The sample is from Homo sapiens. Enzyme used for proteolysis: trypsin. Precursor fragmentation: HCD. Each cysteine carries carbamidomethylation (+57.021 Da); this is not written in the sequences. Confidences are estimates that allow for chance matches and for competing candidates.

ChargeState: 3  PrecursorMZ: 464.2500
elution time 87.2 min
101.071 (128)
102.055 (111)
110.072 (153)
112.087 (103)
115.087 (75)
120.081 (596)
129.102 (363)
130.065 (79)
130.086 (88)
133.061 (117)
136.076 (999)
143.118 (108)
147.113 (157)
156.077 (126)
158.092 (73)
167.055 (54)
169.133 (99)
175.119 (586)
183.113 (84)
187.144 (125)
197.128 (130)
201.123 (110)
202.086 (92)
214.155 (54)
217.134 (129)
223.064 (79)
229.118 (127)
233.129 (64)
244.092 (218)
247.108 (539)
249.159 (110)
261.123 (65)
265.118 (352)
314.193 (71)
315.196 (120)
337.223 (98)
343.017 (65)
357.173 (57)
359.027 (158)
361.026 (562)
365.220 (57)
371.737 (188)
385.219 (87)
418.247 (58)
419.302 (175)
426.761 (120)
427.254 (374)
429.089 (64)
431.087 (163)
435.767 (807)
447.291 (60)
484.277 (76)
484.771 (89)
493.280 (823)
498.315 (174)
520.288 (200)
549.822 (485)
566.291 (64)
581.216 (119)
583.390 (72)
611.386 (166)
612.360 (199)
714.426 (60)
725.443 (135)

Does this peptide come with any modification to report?
No, none.

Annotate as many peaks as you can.
| m/z | ion |
|---|---|
| 175.119 | y1+ |
| 315.196 | y5++ |
| 371.737 | y6++ |
| 435.767 | y7++ |
| 493.280 | y8++ |
| 549.822 | y9++ |
| 158.092 | y1-NH3+ |
| 314.193 | y2-NH3+ |
| 498.315 | y4-NH3+ |
| 612.360 | y5-NH3+ |
| 725.443 | y6-NH3+ |
| 427.254 | y7-NH3++ |
| 484.277 | y8-H2O++ |
| 484.771 | y8-NH3++ |
| 102.055 | a1+ |
| 265.118 | a2+ |
| 201.123 | LD-CO internal |
| 229.118 | LD internal |
| 244.092 | DQ internal |
| 101.071 | imm Q |
| 112.087 | imm R-NH3 |
| 136.076 | imm Y |

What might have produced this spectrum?
EYLDQLNALRR
Confidence: 0.90

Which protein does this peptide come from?
Coiled-coil domain-containing protein 88B (CCDC88B, A6NC98), residues 1276 to 1286.

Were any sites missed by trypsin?
The missed-cleavage count is 1, with no cut after R10.

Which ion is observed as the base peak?
m/z 136.076 is labelled imm Y, which refers to the immonium ion of tyrosine.

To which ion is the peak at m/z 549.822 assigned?
m/z: 549.822 | Ion: y9++ | Description: the last 9 residues (LDQLNALRR), charge 2+